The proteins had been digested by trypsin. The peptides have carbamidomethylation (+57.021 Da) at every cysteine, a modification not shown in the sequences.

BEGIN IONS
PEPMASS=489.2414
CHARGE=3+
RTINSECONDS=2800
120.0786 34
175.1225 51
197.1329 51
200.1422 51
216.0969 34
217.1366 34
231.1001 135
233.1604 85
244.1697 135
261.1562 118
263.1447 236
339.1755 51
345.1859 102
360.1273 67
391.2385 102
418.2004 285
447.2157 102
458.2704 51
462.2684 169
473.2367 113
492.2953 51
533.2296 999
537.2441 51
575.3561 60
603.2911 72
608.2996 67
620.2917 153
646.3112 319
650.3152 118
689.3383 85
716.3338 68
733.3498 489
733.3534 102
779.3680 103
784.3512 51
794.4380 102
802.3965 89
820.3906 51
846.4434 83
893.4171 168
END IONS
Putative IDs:
1) FLTEELSLDQDR (near certain)
Calculated mass: 1464.7096 Da | Mass error: -5.0 ppm | Intensity explained: 55% | Precursor neutral mass: 1464.702 Da | Order taken from the database: F1-L2, T3-E5, Q10-R12
Peak identities: 120.0786 -> Imm-F, 233.1604 -> a2, 261.1562 -> b2, 418.2004 -> y3, 473.2367 -> b4-18, 533.2296 -> y4, 603.2911 -> y10^2+, 620.2917 -> b5, 646.3112 -> y5, 716.3338 -> y6-17, 733.3498 -> y6, 802.3965 -> b7-18, 846.4434 -> y7